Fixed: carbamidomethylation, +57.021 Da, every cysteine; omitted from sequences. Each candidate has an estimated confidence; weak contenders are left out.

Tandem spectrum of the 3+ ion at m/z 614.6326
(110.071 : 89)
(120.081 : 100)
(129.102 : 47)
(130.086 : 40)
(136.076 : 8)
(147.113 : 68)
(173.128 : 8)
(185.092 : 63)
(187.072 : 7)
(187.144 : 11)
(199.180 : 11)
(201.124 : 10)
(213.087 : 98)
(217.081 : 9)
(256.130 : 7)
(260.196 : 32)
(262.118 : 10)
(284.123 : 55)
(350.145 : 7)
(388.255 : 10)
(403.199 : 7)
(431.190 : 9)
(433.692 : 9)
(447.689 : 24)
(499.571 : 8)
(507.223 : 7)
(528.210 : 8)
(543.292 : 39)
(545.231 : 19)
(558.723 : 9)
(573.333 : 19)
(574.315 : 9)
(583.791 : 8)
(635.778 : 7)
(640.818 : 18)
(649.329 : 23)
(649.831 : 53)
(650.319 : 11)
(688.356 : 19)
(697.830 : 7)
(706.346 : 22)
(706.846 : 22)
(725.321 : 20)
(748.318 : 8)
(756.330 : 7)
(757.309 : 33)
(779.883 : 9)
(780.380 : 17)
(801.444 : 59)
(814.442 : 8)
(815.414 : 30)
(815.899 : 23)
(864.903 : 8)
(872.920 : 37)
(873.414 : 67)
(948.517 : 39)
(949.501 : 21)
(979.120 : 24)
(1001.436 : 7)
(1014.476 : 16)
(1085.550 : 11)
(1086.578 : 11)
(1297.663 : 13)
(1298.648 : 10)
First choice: PDAFNPDHFLDANGALK
Confidence: 99%
Next best: none
Elemental formula: C83H120N22O26 | Precursor mass error: +0.8 ppm | Backbone bonds with an ion: 14 of 16 | Protein: Cytochrome P450 2B6 (CYP2B6, P20813) | Residues: 405-421 | Protein's organism: Homo sapiens | Measured neutral mass: 1840.876 Da | Stretches of unproven order: P6-D7, A12-N13
Matched peaks: [(110.071, "immonium H"), (120.081, "immonium F"), (129.102, "y1-H2O"), (130.086, "y1-NH3"), (147.113, "y1"), (185.092, "a2"), (187.072, "DA internal"), (213.087, "b2"), (256.130, "a3"), (260.196, "y2"), (262.118, "FN internal"), (284.123, "b3"), (350.145, "PDH internal"), (388.255, "y4"), (403.199, "a4"), (431.190, "b4"), (447.689, "b8(2+)"), (528.210, "b5-NH3"), (543.292, "y10(2+)"), (545.231, "b5"), (573.333, "y6"), (640.818, "y12-NH3(2+)"), (649.329, "y12(2+)"), (688.356, "y7"), (697.830, "y13-NH3(2+)"), (706.346, "y13(2+)"), (706.846, "y13(2+)+i"), (725.321, "PDHFLD internal"), (756.330, "b14(2+)"), (757.309, "b7"), (779.883, "y14(2+)"), (801.444, "y8"), (815.414, "y15(2+)"), (872.920, "y16(2+)"), (873.414, "y16(2+)+i"), (948.517, "y9"), (1297.663, "y12")]

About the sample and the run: Species: Homo sapiens. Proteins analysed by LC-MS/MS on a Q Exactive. The protein sample was treated with trypsin for digestion. Fragment ions were generated by HCD.